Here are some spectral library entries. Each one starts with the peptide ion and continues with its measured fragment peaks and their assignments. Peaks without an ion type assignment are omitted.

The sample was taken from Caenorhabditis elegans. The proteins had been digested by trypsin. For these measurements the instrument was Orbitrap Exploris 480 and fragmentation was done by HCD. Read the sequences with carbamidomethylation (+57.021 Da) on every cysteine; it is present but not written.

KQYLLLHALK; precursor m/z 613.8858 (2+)
129.1015	100	y1-H2O
130.0859	9	y1-NH3
136.0751	17	imm(Y)
147.1120	23	y1
209.1027	6	internal-HA
239.1495	14	b2-H2O
240.1330	22	b2-NH3
257.1601	9	b2
260.1954	15	y2
322.1863	4	internal-LHA
331.2351	13	y3
420.2231	7	b3
435.2702	4	internal-LLHA
440.2576	5	b7-NH3 2+
448.7691	22	b7 2+
468.2912	20	y4
475.7759	5	b8-NH3 2+
484.2884	21	b8 2+
540.8301	12	b9 2+
581.3739	11	y5
694.4583	15	y6
759.4740	11	b6
807.5406	16	y7
896.5370	5	b7
967.5705	7	b8
970.6041	57	y8
1081.6436	16	y9-NH3
1098.6595	24	y9
Estimated confidence: firm

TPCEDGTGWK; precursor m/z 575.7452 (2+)
129.1017	12	y1-H2O
130.0856	7	y1-NH3
133.0424	16	imm(C(cam))
147.1119	20	y1
159.0916	12	imm(W)
171.1122	22	a2
199.1063	7	b2
525.2180	100	y9 2+
548.2780	10	y5
663.3018	8	y6
792.3472	24	y7
952.3756	46	y8
Estimated confidence: firm

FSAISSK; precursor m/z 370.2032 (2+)
120.0801	100	imm(F)
129.1017	9	y1-H2O
130.0859	4	y1-NH3
147.1122	6	y1
207.1122	8	a2
217.0962	4	b2-H2O
234.1426	3	y2
235.1078	3	b2
272.1608	3	internal-SAI
321.1740	11	y3
434.2541	3	y4
505.2908	10	y5
592.3263	14	y6
593.2947	15	b6
Estimated confidence: firm